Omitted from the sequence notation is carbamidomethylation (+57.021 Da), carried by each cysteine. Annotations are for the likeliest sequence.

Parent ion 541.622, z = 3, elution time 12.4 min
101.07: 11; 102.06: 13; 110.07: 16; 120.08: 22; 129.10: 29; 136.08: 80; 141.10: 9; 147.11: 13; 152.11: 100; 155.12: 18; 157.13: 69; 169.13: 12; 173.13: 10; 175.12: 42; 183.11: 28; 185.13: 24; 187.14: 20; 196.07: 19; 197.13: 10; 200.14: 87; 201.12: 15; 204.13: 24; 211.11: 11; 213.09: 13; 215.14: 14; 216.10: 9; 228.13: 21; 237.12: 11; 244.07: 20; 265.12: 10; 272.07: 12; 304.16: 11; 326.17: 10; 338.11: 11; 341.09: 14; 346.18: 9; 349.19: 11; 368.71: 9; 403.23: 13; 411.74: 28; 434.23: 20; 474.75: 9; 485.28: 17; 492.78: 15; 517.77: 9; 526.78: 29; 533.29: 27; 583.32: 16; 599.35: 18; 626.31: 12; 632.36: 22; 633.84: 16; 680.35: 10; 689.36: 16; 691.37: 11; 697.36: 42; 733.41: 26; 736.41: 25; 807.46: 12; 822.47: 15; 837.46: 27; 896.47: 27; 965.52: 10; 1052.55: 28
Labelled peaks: 101.07 is immonium Q | 102.06 is immonium E | 110.07 is immonium H | 175.12 is y1 | 200.14 is a2 | 211.11 is b2-NH3 | 228.13 is b2 | 304.16 is y2 | 368.71 is y5++ | 403.23 is y3 | 474.75 is y7-NH3++ | 517.77 is y8-H2O++ | 526.78 is y8++ | 583.32 is y9++ | 599.35 is y4 | 633.84 is y10++ | 689.36 is y11-H2O++ | 736.41 is y5 | 837.46 is y6 | 965.52 is y7 | 1052.55 is y8
Rank 1: NLETLSQTHK(+68.03)VER [99%]
Chemical formula: C69H115N21O24
Calculated monoisotopic mass: 1621.8424 Da
Matched intensity: 32%
Backbone bonds with an ion: 11 of 12
Species: Escherichia coli
Stretches of unproven order: N1-L2

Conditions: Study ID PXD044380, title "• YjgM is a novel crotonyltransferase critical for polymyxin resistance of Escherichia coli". Sample species: Escherichia coli. The sample: material: whole-cell protein; genotype: wild type; extract: crotonyl-lysine peptide enrichment. The protease here was trypsin. These are HCD spectra acquired on Q Exactive.